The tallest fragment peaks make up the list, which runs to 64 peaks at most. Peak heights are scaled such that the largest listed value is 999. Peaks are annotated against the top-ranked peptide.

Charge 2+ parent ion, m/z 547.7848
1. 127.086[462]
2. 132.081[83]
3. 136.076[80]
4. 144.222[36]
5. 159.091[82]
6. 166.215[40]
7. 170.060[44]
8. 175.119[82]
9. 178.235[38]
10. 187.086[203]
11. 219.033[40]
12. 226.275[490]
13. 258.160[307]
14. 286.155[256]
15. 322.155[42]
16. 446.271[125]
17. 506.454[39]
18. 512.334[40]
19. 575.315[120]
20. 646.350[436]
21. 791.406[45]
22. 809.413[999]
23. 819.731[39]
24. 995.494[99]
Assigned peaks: 136.076 is Y immonium, 159.091 is W immonium, 175.119 is y1+, 258.160 is a2+, 286.155 is b2+, 446.271 is y4+, 575.315 is y5+, 646.350 is y6+, 791.406 is y7-H2O+, 809.413 is y7+, 995.494 is y8+
Potential peptides: {"VWYAESAIR": "99%"}
Monoisotopic mass: 1093.5556 Da; Precursor error: -0.5 ppm; Explained intensity: 62%; Backbone bonds with an ion: 6 of 8; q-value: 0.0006; From protein: Glucose-6-phosphate 1-epimerase (CHLRE_05g234651v5, A0A2K3DSM7); Organism: Chlamydomonas reinhardtii; Measured neutral mass: 1093.555 Da

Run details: Species listed for the study: Synechocystis sp. PCC 6803 and Chlamydomonas reinhardtii. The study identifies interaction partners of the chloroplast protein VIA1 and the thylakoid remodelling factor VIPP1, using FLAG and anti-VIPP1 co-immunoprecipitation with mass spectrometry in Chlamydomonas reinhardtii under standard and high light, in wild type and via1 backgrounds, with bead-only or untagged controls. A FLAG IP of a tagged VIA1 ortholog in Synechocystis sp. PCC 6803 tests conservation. Conditions of this sample: extract: co-immunoprecipitation eluate, in-gel trypsin digest. The sample was digested using trypsin. Fragmentation by HCD.